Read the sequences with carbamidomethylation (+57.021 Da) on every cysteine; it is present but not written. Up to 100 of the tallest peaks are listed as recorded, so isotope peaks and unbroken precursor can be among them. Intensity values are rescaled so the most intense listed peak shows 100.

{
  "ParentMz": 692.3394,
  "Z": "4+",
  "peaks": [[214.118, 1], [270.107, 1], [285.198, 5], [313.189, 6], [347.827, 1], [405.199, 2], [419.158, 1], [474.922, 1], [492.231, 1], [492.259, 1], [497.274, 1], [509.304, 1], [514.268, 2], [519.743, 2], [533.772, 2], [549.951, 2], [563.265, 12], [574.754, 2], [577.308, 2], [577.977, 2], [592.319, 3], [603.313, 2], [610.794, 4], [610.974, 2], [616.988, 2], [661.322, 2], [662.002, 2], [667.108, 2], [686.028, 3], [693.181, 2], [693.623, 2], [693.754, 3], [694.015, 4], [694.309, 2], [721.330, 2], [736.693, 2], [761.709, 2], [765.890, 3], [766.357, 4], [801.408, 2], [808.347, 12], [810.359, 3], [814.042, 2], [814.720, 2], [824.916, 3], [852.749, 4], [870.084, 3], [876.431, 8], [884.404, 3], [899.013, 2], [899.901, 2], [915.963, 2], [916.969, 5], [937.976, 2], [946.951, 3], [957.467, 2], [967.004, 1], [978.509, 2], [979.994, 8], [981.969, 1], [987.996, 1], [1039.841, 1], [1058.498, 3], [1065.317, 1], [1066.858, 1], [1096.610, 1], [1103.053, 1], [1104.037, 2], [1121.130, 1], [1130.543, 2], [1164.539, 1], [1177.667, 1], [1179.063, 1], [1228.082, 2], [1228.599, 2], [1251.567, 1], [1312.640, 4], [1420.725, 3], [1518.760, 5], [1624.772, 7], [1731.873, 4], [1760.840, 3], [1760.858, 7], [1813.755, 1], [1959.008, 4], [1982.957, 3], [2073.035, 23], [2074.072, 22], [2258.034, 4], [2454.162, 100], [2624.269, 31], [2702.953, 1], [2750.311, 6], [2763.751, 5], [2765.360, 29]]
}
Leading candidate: AAAVPVEFK(hib)EHHLSEVQNMASEEK (very likely, 85%) or other (long shot, 15%)
Modifications: hydroxyisobutyrylation on K9
Chemical formula: C120H188N32O41S
Precursor mass error: -1.6 ppm
Protein: Isocitrate dehydrogenase [NAD] subunit, mitochondrial (Idh3b, Q91VA7)
Organism: Mus musculus
Ions assigned:
2454.162,y20
2624.269,y22
2073.035,b18
808.347,y7
563.265,y5
979.994,b17²⁺
313.189,b4
1731.873,b15
1959.008,b17
1312.640,y22²⁺
2258.034,y18
884.404,y15²⁺
694.309,y6
915.963,b16²⁺
405.199,y3
610.974,b16³⁺
661.322,y16³⁺
214.118,b3
419.158,internal MASE
509.304,b6
492.231,y4
1164.539,y10
1179.063,y19²⁺
1251.567,y11

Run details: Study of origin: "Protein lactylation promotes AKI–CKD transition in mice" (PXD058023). organism=Mus musculus. The sample: material: kidney. Digestion was done with trypsin. Spectra were acquired on timsTOF Pro. Multiply charged fragments may be listed at their singly charged m/z, since the data were charge-deconvoluted.